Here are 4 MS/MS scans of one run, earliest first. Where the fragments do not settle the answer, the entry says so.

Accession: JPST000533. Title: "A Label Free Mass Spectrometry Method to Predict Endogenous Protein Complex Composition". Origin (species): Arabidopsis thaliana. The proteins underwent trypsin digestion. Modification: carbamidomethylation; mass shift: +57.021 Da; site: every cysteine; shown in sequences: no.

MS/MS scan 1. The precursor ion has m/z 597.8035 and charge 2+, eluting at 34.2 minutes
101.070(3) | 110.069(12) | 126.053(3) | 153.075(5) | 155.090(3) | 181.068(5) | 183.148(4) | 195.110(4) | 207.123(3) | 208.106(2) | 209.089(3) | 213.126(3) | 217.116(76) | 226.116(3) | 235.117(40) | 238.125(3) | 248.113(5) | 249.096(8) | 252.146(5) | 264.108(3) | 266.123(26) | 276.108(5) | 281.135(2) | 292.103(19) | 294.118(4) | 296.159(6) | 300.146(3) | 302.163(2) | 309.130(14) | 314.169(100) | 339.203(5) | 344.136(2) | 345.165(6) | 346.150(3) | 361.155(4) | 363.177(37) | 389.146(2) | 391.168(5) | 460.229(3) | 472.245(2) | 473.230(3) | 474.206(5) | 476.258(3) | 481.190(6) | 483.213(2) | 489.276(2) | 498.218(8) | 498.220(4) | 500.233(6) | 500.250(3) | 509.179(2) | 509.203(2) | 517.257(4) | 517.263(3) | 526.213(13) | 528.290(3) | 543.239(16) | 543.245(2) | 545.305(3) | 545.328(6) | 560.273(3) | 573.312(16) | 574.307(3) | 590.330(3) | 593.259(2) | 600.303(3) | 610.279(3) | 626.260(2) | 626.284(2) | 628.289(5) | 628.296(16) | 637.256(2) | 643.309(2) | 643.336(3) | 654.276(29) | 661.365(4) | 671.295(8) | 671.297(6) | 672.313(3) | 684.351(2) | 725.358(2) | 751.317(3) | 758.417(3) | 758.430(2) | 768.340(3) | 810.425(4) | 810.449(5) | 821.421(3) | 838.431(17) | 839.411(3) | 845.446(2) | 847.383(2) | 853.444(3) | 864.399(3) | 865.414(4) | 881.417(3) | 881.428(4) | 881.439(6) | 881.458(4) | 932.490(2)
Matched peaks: no ion series assigned
Peptide: none found
Precursor neutral mass: 1193.592 Da

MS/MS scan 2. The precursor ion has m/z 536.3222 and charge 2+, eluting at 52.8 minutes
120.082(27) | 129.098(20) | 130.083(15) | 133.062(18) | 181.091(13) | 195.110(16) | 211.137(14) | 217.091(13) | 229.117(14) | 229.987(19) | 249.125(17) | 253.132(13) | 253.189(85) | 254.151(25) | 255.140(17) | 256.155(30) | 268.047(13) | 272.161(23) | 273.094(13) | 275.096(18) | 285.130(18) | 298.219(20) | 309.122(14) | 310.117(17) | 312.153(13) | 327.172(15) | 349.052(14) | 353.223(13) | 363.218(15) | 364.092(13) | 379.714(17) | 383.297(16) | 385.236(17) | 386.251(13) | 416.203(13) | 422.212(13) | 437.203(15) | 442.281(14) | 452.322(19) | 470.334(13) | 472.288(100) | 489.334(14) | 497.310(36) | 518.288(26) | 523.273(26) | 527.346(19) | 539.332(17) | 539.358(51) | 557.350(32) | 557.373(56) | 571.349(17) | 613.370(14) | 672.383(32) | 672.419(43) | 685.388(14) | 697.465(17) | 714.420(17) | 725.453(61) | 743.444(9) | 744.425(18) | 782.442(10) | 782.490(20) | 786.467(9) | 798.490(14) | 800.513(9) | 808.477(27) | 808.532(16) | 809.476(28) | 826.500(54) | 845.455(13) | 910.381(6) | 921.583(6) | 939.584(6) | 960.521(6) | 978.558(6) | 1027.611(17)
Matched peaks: no ion series assigned
Peptide: not identified
Precursor neutral mass: 1070.630 Da

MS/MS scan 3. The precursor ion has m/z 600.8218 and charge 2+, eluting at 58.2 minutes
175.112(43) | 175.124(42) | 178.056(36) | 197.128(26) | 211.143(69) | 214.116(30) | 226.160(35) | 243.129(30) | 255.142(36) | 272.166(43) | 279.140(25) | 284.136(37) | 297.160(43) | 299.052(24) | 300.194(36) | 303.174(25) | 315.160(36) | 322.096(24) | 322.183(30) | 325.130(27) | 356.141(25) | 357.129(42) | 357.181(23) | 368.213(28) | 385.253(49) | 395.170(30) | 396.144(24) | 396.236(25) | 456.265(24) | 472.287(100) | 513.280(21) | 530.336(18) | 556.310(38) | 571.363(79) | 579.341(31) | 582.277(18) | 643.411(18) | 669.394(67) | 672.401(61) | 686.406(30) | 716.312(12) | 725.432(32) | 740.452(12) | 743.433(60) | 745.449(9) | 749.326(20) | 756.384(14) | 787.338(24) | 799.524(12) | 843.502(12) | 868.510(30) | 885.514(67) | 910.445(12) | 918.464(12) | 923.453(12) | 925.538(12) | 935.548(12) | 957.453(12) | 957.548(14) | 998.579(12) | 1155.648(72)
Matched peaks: no ion series assigned
Peptide: unidentified
Precursor neutral mass: 1199.629 Da

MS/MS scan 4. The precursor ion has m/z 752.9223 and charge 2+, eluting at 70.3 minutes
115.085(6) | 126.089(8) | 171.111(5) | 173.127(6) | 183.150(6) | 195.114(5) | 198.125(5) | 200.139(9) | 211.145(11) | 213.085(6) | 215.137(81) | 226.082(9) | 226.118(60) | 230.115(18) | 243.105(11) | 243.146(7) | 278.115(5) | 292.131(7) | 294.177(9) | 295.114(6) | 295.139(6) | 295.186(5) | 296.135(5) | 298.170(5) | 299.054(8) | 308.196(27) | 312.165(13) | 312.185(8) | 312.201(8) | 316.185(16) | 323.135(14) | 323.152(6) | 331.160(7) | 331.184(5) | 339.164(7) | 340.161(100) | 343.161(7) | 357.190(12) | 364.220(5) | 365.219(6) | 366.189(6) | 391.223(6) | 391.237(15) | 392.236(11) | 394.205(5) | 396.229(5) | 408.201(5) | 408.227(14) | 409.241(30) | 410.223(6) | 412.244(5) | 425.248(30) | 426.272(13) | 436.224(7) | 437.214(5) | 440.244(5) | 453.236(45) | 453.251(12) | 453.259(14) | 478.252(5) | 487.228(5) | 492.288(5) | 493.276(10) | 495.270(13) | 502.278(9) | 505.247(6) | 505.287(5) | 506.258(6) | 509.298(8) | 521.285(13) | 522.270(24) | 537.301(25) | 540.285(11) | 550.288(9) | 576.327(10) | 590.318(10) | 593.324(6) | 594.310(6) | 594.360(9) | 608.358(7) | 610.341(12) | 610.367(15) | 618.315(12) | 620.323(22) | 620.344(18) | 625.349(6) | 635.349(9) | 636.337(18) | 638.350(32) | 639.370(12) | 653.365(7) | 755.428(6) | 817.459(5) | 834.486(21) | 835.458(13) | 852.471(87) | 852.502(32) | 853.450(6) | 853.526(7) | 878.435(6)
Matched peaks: no ion series assigned
Peptide: no confident match
Precursor neutral mass: 1503.830 Da